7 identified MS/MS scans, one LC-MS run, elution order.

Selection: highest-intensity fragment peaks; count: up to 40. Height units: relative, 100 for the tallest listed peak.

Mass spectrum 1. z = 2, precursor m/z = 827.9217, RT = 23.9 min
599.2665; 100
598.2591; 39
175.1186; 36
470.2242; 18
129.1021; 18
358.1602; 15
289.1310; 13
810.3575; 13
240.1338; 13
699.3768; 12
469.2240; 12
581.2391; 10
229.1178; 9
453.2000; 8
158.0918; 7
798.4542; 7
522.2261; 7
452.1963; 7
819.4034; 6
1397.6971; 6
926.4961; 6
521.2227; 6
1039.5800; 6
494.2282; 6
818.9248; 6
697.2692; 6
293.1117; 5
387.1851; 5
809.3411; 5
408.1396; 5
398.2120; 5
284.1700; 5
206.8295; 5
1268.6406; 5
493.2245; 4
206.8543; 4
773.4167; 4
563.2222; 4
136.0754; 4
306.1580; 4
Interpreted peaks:
  129.1021 y_1-H2O
  240.1338 b_2-H2O
  284.1700 y_2
  387.1851 b_3
  398.2120 y_3
  470.2242 b_8-NH3^2
  699.3768 y_6
  798.4542 y_7
  818.9248 prec-H2O^2
  819.4034 prec-NH3^2
  926.4961 y_8
  1039.5800 y_9
  1268.6406 y_11
  1397.6971 y_12
Best match: EKENDLQVTSLNHK (confident)

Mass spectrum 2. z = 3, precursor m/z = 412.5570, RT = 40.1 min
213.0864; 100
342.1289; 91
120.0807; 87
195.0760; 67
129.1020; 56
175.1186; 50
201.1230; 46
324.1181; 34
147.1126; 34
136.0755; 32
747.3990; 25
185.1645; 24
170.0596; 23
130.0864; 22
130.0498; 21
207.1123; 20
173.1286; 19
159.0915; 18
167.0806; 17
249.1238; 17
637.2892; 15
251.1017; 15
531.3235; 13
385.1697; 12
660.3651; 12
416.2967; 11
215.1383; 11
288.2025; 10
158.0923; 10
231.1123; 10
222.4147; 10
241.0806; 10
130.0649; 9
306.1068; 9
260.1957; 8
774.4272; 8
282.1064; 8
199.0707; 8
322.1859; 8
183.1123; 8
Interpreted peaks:
  120.0807 F immonium
  158.0923 y_1-NH3
  175.1186 y_1
  185.1645 a_2
  288.2025 y_2
  416.2967 y_3
  531.3235 y_4
  660.3651 y_5
  747.3990 y_6
Best match: VIEFSEDKIR (confident)

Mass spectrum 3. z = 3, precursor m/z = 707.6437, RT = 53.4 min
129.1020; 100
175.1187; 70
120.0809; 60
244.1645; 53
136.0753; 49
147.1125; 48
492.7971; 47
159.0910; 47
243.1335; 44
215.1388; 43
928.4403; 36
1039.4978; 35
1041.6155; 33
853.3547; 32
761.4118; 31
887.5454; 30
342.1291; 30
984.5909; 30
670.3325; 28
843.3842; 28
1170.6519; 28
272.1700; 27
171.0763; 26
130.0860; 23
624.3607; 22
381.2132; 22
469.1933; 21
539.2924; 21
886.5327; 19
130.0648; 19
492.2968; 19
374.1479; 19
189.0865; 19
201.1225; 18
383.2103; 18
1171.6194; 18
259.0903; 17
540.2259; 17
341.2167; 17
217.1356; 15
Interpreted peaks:
  129.1020 y_1-H2O
  130.0860 y_1-NH3
  147.1125 y_1
  159.0910 W immonium
  244.1645 y_2
  342.1291 int PED
  539.2924 y_5
  540.2259 b_11^2
  670.3325 y_6
  853.3547 b_9
Best match: DGGGAHTWAPEDAWMGTHPK (probable)

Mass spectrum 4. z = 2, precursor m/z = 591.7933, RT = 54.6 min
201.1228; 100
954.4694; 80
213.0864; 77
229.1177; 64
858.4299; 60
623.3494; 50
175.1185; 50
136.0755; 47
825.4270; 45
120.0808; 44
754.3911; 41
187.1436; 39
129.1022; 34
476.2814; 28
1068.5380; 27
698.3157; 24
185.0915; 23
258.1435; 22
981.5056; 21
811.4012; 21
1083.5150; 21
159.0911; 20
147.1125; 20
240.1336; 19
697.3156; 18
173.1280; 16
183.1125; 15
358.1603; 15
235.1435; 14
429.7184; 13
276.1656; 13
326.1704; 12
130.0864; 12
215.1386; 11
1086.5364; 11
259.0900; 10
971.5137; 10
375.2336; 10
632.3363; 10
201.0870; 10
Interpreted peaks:
  120.0808 F immonium
  175.1185 y_1
  201.0870 int EA
  201.1228 a_2
  229.1177 b_2
  259.0900 int EE
  358.1603 b_3
  375.2336 y_3
  476.2814 y_4
  623.3494 y_5
  754.3911 y_6
  825.4270 y_7
  954.4694 y_8
  1083.5150 y_9
Best match: VEEAMFTSLR (confident)

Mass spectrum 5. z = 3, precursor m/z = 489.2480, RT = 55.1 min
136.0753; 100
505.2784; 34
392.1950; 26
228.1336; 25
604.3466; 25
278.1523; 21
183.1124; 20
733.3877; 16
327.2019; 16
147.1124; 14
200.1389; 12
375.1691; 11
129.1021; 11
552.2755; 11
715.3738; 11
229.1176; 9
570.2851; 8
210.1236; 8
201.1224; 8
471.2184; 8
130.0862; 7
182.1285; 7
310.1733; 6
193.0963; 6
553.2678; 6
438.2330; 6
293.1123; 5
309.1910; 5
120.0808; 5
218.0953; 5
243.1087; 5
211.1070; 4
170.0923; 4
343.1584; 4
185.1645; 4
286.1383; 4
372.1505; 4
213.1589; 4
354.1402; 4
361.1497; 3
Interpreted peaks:
  129.1021 y_1-H2O
  130.0862 y_1-NH3
  136.0753 Y immonium
  147.1124 y_1
  185.1645 int VL-CO
  200.1389 a_2
  201.1224 int VE-CO
  210.1236 b_2-H2O
  211.1070 b_2-NH3
  213.1589 int VL
  228.1336 b_2
  229.1176 int VE
  278.1523 y_2
  286.1383 int VEG
  293.1123 int YE
  309.1910 b_3-H2O
  310.1733 b_3-NH3
  327.2019 b_3
  343.1584 int VEGG
  375.1691 y_3-NH3
  392.1950 y_3
  438.2330 b_4-H2O
  505.2784 y_4
  552.2755 b_6-H2O
  570.2851 b_6
  604.3466 y_5
  715.3738 y_6-H2O
  733.3877 y_6
Best match: QVVEGGYEVLNMK (confident)

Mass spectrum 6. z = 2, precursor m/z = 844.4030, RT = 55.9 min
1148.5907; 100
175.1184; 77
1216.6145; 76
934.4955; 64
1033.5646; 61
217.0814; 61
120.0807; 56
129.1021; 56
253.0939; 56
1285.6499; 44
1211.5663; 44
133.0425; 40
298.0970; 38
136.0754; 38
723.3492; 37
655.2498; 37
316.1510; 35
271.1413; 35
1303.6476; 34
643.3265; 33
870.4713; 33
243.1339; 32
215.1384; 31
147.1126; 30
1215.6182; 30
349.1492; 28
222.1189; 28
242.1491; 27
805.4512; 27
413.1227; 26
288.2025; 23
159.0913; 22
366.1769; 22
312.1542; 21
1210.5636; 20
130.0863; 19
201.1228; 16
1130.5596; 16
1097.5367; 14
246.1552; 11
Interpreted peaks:
  120.0807 F immonium
  133.0425 C(cam) immonium
  175.1184 y_1
  215.1384 a_2
  243.1339 b_2
  253.0939 int HD
  288.2025 y_2
  298.0970 int C[Carbamidomethyl]H
  413.1227 int C[Carbamidomethyl]HD
  643.3265 y_10^2
  655.2498 b_5
  723.3492 y_11^2
  805.4512 y_6
  934.4955 y_7
  1033.5646 y_8
  1148.5907 y_9
  1285.6499 y_10
Best match: LEC[Carbamidomethyl]HDVEEQFILR (confident)

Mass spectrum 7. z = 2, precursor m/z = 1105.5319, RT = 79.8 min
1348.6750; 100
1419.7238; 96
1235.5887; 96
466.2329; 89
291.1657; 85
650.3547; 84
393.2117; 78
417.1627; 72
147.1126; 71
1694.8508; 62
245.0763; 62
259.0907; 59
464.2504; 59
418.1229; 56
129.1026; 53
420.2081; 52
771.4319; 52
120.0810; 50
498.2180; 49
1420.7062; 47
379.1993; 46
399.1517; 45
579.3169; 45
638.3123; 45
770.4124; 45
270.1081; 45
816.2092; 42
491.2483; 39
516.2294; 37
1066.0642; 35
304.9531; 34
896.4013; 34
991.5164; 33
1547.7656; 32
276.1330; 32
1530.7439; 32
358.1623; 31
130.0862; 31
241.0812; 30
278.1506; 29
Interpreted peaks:
  120.0810 F immonium
  129.1026 y_1-H2O
  130.0862 y_1-NH3
  147.1126 y_1
  241.0812 int EE-H2O
  245.0763 int ED
  259.0907 int EE
  270.1081 b_3-H2O
  276.1330 int FQ
  278.1506 y_2
  358.1623 int EEV
  379.1993 y_3
  399.1517 b_4-H2O
  417.1627 b_4
  466.2329 y_4
  498.2180 b_5-H2O
  516.2294 b_5
  579.3169 y_5
  650.3547 y_6
  991.5164 y_9
  1235.5887 y_11
  1348.6750 y_12
  1419.7238 y_13
  1530.7439 y_14-NH3
  1547.7656 y_14
  1694.8508 y_15
Best match: GTEEVFQALEDNQVALSTMK (confident)

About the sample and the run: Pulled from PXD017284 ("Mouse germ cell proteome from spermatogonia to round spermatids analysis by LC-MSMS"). Sample: Mus musculus. Protease for the digest: trypsin. Mass spectrometer: Q Exactive HF. Fragmentation method: HCD.